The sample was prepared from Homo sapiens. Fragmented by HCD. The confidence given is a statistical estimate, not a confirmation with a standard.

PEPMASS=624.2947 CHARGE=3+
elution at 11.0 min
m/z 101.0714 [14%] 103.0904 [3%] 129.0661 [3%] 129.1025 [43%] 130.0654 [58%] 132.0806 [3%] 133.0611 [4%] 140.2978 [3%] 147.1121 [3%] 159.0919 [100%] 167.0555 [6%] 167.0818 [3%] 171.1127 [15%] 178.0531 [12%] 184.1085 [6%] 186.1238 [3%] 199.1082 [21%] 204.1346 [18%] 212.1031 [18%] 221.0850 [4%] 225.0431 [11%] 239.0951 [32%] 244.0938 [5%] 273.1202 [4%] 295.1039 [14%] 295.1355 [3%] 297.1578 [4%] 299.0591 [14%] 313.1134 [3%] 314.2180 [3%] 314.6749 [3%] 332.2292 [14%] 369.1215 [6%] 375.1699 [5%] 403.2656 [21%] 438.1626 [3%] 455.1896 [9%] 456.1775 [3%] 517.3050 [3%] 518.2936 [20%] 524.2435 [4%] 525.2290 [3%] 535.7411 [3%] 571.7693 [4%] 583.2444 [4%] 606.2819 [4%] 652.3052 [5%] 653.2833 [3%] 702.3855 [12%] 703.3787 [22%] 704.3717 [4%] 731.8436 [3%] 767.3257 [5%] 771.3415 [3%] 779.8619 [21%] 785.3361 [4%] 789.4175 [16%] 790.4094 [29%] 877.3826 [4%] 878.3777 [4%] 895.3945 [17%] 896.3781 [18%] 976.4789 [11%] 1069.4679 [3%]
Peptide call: TPNPNQDQWSGQN[Deamidated]AKGK (85%) / TPNPNQDQWSGQ[Deamidated]NAKGK (15%)
PTMs: deamidation on N13 | Elemental formula: C78H119N25O29 | Theoretical neutral mass: 1869.8606 Da | Precursor mass error: +0.9 ppm | Bonds covered: 13 of 16 | Protein match: Semenogelin-2 (SEMG2, Q02383) | Residues: 510-526 | Organism: Homo sapiens | Measured neutral mass: 1869.862 Da | Stretches of unproven order: T1-P2, P4-N5, G11-Q12
Annotated peaks (top candidate): 101.0714 -> immonium Q; 129.1025 -> y1-H2O; 147.1121 -> y1; 159.0919 -> immonium W; 171.1127 -> a2; 184.1085 -> int(PN-CO); 186.1238 -> y2-H2O; 199.1082 -> b2; 204.1346 -> y2; 212.1031 -> int(PN); 244.0938 -> int(QD); 273.1202 -> int(SGQ); 295.1355 -> b3-H2O; 314.2180 -> y3-H2O; 332.2292 -> y3; 403.2656 -> y4; 455.1896 -> int(PNQD); 518.2936 -> y5; 524.2435 -> b5; 583.2444 -> int(PNQDQ); 652.3052 -> b6; 703.3787 -> y7; 767.3257 -> b7; 771.3415 -> y14-NH3^2+; 779.8619 -> y14^2+; 790.4094 -> y8; 877.3826 -> b8-H2O; 878.3777 -> b8-NH3; 895.3945 -> b8; 976.4789 -> y9